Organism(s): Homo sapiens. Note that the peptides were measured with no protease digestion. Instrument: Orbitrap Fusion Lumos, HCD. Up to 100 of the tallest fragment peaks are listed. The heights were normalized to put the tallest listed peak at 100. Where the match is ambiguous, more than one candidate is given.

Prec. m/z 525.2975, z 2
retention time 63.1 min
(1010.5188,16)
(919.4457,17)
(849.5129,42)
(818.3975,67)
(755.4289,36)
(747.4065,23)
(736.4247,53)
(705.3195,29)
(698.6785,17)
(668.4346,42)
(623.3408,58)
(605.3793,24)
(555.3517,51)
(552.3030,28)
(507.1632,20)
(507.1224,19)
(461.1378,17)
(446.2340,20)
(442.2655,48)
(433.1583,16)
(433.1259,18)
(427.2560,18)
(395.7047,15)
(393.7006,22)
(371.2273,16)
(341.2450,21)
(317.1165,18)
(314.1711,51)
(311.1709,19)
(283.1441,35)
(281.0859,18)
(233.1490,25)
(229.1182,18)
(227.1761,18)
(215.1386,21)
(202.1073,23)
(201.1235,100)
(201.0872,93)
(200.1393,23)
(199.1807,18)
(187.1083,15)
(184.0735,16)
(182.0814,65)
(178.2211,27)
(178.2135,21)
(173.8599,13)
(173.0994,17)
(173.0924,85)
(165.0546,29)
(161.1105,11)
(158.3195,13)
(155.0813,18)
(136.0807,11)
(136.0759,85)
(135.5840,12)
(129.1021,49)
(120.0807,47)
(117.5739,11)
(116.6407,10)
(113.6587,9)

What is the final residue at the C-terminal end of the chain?
Tyrosine, symbol Y.

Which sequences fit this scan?
1. AELLAKELY - confident, 99%

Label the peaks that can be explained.
136.0759	imm Y
173.0924	a(2)
182.0814	y(1)
201.0872	b(2)
314.1711	b(3)
371.2273	KEL internal
427.2560	b(4)
442.2655	LAKE internal
552.3030	y(4)
623.3408	y(5)
736.4247	y(6)
755.4289	b(7)
849.5129	y(7)

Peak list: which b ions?
b2, b3, b4 and b7.